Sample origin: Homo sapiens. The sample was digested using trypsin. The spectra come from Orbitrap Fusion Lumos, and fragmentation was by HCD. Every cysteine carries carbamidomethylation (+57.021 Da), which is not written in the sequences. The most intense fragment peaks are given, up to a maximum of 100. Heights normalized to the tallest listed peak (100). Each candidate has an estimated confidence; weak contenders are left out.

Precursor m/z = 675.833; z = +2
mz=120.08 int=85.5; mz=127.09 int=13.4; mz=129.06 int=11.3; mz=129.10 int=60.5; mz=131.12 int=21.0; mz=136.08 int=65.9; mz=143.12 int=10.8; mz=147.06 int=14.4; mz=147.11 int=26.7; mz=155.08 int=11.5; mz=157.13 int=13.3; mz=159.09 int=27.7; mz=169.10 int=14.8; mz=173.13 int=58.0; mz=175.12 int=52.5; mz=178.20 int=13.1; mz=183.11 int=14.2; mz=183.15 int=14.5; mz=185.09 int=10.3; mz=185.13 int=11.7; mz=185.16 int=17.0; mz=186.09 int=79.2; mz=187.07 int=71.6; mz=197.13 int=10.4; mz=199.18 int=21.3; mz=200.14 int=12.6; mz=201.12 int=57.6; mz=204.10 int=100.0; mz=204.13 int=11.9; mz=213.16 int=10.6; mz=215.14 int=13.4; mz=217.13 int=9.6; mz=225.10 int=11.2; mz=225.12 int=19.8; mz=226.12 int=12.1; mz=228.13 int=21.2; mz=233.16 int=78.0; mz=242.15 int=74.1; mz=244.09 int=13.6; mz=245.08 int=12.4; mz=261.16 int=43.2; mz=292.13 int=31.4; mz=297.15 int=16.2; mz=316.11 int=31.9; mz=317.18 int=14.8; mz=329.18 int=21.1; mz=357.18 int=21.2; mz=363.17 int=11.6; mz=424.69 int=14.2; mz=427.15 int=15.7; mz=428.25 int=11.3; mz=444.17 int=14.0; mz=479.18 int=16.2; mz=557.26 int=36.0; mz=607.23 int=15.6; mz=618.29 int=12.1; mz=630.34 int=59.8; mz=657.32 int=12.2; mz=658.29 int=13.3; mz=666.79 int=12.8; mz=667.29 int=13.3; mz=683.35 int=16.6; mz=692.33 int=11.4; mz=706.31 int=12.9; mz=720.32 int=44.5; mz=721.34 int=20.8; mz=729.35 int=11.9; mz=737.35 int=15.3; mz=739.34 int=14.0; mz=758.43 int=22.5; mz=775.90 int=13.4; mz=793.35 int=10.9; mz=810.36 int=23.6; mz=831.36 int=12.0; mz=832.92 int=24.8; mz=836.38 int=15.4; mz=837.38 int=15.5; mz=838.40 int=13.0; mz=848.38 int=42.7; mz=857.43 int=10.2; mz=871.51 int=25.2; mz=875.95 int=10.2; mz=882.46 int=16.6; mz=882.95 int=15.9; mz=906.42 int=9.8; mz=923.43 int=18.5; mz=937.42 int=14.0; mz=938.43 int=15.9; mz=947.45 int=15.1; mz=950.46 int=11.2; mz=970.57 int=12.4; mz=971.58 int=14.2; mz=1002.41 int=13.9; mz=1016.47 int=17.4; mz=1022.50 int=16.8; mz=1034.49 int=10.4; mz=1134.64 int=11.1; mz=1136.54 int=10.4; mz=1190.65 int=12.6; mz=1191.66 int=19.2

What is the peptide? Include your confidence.
LQDEAYQVSLQG
Probability: 0.99

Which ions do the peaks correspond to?
204.10 is y2, 186.09 is y2-H2O, 242.15 is b2, 187.07 is y2-NH3, 136.08 is imm(Y), 720.32 is b6, 848.38 is b7, 557.26 is b5, 316.11 is int(DEA), 357.18 is b3, 329.18 is a3, 225.12 is b2-NH3, 1016.47 is b9-H2O, 479.18 is int(DEAY), 947.45 is b8, 317.18 is y3, 444.17 is int(QDEA), 363.17 is int(AYQ), 428.25 is int(QVSL)

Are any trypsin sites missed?
Count: 0.

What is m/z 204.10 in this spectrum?
Peak m/z 204.10 -> y2: the last 2 residues (QG), charge 1+.

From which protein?
Dystrobrevin alpha (DTNA, Q9Y4J8), residues 732 to 743.